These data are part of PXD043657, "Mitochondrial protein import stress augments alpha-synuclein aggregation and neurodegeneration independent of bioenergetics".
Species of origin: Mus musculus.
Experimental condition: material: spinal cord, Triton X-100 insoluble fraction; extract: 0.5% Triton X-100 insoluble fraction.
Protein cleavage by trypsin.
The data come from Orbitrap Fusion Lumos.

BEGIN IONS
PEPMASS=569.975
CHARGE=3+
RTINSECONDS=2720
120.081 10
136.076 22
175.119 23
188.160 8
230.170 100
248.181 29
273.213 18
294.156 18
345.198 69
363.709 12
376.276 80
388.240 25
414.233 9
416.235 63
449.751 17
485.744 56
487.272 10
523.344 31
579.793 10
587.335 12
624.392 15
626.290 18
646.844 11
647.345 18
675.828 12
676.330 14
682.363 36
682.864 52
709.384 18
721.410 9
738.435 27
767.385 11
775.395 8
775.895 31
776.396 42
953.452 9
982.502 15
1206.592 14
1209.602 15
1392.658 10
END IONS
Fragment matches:
whole tag	230.170
y(1)	376.276
b(1)	345.198
b(2)	416.235
b(7) 2+	485.744
y(10) 2+ M+1	682.864
y(10) 2+	682.363
y(2)	523.344
y(4)	738.435
a(2)	388.240
b(5)-NH3	709.384
y(3)	624.392
y(6)	982.502
b(5) 2+	363.709
y(9) 2+	646.844
imm(F)	120.081
y(4)-NH3	721.410
b(7)-NH3	953.452
Interpretation: [TMT6plex]-DAPGREDNTFK[TMT6plex]
Match probability: 0.99
Competing matches: n/a
Matched intensity: 63% | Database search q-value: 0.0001 | Protein match: Myelin basic protein (Mbp, P04370) | Residues: 98-108 | Protein's organism: Mus musculus | Precursor neutral mass: 1706.903 Da | Residues whose order the peaks leave open: P3-R5, E6-D7